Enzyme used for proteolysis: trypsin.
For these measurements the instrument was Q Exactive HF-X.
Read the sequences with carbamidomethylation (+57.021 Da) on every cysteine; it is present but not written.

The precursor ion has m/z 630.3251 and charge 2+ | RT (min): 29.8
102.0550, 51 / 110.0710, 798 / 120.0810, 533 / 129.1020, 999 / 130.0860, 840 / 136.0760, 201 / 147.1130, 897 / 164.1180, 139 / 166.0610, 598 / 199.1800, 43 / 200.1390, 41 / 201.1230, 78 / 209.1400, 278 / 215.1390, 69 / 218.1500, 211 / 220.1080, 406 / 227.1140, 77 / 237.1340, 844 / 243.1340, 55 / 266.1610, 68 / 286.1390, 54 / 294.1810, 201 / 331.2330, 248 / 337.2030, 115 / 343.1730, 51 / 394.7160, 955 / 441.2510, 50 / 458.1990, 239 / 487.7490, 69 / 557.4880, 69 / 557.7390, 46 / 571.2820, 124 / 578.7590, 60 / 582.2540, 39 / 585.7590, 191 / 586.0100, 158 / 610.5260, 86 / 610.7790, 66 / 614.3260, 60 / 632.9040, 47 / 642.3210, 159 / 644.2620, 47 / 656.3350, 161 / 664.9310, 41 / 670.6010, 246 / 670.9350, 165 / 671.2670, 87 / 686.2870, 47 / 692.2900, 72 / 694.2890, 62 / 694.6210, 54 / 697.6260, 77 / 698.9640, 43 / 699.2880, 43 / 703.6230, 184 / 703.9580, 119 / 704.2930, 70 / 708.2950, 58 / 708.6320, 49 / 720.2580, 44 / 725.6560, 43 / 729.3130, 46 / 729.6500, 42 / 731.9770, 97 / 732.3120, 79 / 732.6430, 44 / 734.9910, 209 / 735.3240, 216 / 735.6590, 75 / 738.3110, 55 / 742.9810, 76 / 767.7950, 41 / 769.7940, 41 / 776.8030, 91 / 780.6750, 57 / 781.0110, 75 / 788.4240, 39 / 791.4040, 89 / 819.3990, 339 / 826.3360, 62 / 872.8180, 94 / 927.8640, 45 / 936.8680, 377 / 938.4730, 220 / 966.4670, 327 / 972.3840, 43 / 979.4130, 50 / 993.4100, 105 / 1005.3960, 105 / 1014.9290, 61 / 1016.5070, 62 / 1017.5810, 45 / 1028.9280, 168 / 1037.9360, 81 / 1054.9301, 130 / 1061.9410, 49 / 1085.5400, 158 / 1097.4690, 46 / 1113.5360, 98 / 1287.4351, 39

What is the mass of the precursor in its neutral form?
Mass (neutral) 1258.636 Da, computed as (m/z − 1.00728) × 2.

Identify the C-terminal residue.
K = lysine.

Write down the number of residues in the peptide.
10 residues long.

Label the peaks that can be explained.
102.0550 = imm. E; 120.0810 = imm. F; 129.1020 = y1-H2O; 130.0860 = y1-NH3; 136.0760 = imm. Y; 147.1130 = y1; 227.1140 = b2-NH3; 294.1810 = y2; 441.2510 = y3; 656.3350 = b6; 791.4040 = a7; 819.3990 = b7; 938.4730 = a8; 966.4670 = b8; 1016.5070 = y8; 1085.5400 = a9; 1113.5360 = b9

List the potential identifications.
SRPESVYFFK
Reliability: 0.98

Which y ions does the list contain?
y1, y2, y3 and y8.

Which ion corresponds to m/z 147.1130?
The ion y1 gives the peak at m/z 147.1130; it corresponds to the last residue (K), charge 1+.

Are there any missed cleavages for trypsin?
No missed sites.